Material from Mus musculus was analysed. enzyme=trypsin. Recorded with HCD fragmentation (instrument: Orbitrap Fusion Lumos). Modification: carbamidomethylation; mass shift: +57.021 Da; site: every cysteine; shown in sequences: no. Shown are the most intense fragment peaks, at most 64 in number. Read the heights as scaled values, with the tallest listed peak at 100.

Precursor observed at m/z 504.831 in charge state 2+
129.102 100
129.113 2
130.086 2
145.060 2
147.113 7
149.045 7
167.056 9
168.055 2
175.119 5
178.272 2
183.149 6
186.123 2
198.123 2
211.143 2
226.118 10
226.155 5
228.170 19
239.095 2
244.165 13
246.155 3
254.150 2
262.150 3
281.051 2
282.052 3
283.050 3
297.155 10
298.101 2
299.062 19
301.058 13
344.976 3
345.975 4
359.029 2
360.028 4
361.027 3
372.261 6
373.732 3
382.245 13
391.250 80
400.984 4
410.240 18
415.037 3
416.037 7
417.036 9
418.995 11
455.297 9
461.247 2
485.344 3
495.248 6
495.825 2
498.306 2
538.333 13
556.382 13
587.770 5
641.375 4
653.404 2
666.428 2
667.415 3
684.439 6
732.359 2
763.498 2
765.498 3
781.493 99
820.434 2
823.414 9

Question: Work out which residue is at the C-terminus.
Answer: The residue is lysine (K).

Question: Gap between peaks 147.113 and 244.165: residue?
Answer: The peaks are 97.052 apart, matching proline (P) with residue mass 97.053.

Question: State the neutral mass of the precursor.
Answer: (m/z − 1.00728) × 2 = 1007.647 Da.

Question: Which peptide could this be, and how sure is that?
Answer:
  VKPQAIKPK: 0.99

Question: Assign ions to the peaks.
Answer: 129.102 [y1-18], 130.086 [y1-17], 147.113 [y1], 198.123 [internal PQ-28], 211.143 [b2-17], 226.118 [internal PQ], 226.155 [y2-18], 228.170 [b2], 244.165 [y2], 254.150 [b5-17^2+], 297.155 [internal PQA], 372.261 [y3], 391.250 [y7^2+], 410.240 [internal PQAI], 455.297 [y8^2+], 485.344 [y4], 495.825 [precursor-18^2+], 538.333 [internal PQAIK], 556.382 [y5], 667.415 [y6-17], 684.439 [y6], 765.498 [b7], 781.493 [y7]

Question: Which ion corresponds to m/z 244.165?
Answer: The peak at m/z 244.165 comes from y2, that is, the last 2 residues (PK), charge 1+.

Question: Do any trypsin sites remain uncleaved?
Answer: No missed cleavages.

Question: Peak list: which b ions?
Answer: b2 and b7.